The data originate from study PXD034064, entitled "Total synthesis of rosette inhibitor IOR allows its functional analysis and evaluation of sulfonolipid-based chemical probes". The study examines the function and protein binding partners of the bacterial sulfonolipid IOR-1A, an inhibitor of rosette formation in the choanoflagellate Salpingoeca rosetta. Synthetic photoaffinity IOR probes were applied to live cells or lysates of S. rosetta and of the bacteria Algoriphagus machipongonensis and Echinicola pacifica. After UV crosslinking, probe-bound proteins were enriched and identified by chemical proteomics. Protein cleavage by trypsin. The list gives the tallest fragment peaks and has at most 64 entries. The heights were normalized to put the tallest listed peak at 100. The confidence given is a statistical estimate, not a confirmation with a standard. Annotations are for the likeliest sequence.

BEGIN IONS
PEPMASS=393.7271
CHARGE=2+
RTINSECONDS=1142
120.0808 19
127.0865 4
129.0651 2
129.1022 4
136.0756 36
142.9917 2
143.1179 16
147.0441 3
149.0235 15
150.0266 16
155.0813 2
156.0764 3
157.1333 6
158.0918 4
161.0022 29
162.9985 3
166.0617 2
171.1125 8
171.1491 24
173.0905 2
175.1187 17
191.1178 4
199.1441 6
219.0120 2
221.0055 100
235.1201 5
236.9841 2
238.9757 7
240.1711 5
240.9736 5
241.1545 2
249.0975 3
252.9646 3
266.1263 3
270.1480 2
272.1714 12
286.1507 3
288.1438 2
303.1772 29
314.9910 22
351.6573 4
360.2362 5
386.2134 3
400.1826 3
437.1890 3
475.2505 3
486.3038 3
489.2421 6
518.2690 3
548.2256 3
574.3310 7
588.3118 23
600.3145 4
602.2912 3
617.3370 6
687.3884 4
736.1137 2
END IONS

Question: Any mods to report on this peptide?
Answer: No, nothing to report.

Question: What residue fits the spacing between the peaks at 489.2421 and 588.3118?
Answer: The peaks are 99.0697 apart, matching valine (V) with residue mass 99.0684.

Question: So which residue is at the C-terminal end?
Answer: R (arginine).

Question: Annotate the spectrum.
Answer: y1 +R 175.12 | y2 +Q 303.18 | y4 +AD 489.24 | y5 +V 588.31 | b2 +VV 199.14 | y1-NH3 158.09 | y2-NH3 286.15 | a2 171.15

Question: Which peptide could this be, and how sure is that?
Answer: VVVADQR 0.95

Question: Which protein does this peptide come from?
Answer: Splicing factor 3b subunit 3 (PTSG_09575, F2ULE1, Salpingoeca rosetta), residues 1015 to 1021.

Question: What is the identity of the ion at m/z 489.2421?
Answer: The signal at m/z 489.2421 corresponds to y4, namely the last 4 residues (ADQR), charge 1+.

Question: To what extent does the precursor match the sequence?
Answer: The calculated value is m/z 393.7271, and the resulting error is +0.1 ppm.